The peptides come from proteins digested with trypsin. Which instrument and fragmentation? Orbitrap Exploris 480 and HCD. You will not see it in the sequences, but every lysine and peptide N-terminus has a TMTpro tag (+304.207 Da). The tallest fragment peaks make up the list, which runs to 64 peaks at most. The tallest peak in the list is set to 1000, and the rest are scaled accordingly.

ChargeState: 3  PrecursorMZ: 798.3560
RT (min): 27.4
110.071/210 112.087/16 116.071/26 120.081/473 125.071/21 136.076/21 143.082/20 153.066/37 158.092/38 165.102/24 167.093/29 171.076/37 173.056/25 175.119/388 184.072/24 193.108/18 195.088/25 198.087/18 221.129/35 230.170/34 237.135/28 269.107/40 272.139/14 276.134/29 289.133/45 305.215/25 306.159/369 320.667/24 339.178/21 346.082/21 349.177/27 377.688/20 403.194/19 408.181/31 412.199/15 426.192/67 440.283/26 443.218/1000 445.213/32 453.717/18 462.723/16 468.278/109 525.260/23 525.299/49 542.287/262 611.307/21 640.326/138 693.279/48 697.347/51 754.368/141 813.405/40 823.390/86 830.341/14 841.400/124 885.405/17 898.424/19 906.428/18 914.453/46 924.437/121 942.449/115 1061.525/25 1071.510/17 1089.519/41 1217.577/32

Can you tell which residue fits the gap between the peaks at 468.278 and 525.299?
The gap amounts to 57.021; the matching residue is glycine (G) at residue mass 57.021.

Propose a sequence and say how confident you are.
1. YGDGGSTFQSTTGHC[Trioxidation]VHMR (90%)

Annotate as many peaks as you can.
110.071,imm(H)
112.087,imm(R-NH3)
120.081,imm(F)
136.076,imm(Y)
158.092,y1-NH3
167.093,GH-CO internal
173.056,GD internal
175.119,y1
195.088,GH internal
237.135,VH internal
269.107,HM internal
276.134,FQ internal
289.133,y2-NH3
305.215,cleaved tag
306.159,y2
346.082,GHC[Trioxidation] internal
426.192,y3-NH3
440.283,a1
443.218,y3
468.278,b1
525.260,y4-NH3
525.299,b2
542.287,y4
640.326,b3
693.279,y5
697.347,b4
754.368,b5
813.405,a6
823.390,b6-H2O
830.341,y6
841.400,b6
914.453,a7
924.437,b7-H2O
942.449,b7
1061.525,a8
1071.510,b8-H2O
1089.519,b8
1217.577,b9

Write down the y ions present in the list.
y1, y2, y3, y4, y5 and y6.

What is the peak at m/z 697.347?
The peak at m/z 697.347 is assigned to b4, which represents the first 4 residues (YGDG), charge 1+.

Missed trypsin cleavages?
None were missed.

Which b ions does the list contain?
b1, b2, b3, b4, b5, b6, b7, b8 and b9.